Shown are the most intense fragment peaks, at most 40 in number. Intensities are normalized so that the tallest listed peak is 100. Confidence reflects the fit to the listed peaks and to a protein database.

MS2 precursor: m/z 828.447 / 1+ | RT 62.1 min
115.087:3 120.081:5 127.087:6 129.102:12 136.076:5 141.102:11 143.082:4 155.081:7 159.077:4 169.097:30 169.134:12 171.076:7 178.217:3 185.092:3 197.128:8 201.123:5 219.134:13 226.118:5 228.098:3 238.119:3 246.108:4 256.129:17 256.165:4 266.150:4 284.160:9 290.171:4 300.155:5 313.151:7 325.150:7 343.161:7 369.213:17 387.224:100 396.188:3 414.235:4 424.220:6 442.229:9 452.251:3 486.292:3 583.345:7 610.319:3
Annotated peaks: 387.224 = y4, 169.097 = internal PA, 369.213 = y4-H2O, 256.129 = internal ASP, 219.134 = y2, 169.134 = internal PV-CO, 141.102 = internal PA-CO, 284.160 = internal SPV, 442.229 = b5, 197.128 = internal PV, 343.161 = b4, 583.345 = y6, 325.150 = b4-H2O, 424.220 = b5-H2O, 201.123 = y2-H2O, 414.235 = a5, 290.171 = y3, 159.077 = b2, 266.150 = internal SPV-H2O, 246.108 = b3, 185.092 = internal SP, 452.251 = internal PVPAS, 486.292 = y5, 238.119 = internal ASP-H2O, 610.319 = b7
Candidate sequences:
1) SASPVPASL, confident, 99%
Formula: C36H61N9O13 | Share of listed intensity explained: 79% | Bonds covered: 6 of 8 | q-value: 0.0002 | Neutral mass: 827.440 Da | Residues the ladder does not order: S1-A2, S8-L9

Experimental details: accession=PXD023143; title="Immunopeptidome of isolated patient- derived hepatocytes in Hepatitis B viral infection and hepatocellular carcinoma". In terms of species, the sample is from Homo sapiens. Conditions of this sample: extract: HLA-I bound peptides (immunoprecipitation). No protease digestion was performed before the peptides were measured. Measured on Orbitrap Fusion Lumos (HCD).